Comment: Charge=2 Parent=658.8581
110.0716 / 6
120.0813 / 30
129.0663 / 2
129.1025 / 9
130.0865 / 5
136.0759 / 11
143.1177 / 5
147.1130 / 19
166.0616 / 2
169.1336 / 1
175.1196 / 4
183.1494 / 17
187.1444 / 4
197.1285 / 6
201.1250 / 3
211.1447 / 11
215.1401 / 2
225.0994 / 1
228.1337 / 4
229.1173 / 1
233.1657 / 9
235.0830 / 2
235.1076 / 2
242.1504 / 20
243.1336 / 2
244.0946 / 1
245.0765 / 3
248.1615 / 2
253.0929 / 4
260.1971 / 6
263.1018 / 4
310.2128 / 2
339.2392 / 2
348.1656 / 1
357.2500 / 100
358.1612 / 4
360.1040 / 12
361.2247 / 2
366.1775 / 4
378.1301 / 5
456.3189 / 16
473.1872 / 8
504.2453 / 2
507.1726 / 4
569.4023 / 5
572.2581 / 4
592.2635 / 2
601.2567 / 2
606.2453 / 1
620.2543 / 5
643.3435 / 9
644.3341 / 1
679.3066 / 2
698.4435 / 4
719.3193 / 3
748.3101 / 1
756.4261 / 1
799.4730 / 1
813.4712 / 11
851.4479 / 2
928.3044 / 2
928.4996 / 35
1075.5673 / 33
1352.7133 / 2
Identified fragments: 147.1130 [y1], 260.1971 [y2], 357.2500 [y3], 456.3189 [y4], 569.4023 [y5], 698.4435 [y6], 813.4712 [y7], 928.4996 [y8], 1075.5673 [y9], 129.0663 [b2], 242.1504 [b3], 504.2453 [b5], 748.3101 [b7], 129.1025 [y1-H2O], 130.0865 [y1-NH3], 339.2392 [y3-H2O], 601.2567 [b6-H2O], 169.1336 [internal VP-CO], 183.1494 [internal PI-CO], 197.1285 [internal VP], 211.1447 [internal PI], 215.1401 [internal EI-CO], 235.1076 [internal FD-CO], 243.1336 [internal EI], 245.0765 [internal DE], 263.1018 [internal FD], 310.2128 [internal IVP], 358.1612 [internal DEI], 360.1040 [internal DDE], 378.1301 [internal FDD], 473.1872 [internal DDEI], 507.1726 [internal FDDE], 120.0813 [immonium F]
Likeliest peptide: AGLFDDEIVPIK (0.99)
Molecular formula: C61H97N13O19
Error: -0.5 ppm
Explained intensity: 79%
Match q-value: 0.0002

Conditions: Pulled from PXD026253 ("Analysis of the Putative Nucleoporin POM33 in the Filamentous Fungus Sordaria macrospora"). The sample was prepared from Sordaria macrospora. Mycelium grown 3 d in liquid BMM; anti-TagRFP-T immunoprecipitation on Protein G Dynabeads; SDS-PAGE, lanes cut into 4 pieces, tryptic in-gel digestion, C18 StageTips; nanoLC C18 94 min gradient, Q Exactive HF, top10 HCD DDA; MaxQuant LFQ. Sample conditions: material: mycelium; medium: biomalt maize medium (BMM), liquid; time: 3 days growth; extract: anti-TagRFP-T pulldown, in-gel tryptic digest. Protease for the digest: trypsin. Spectra from Q Exactive HF. Processing: isotope clusters collapsed and converted to charge 1; other peaks left as measured.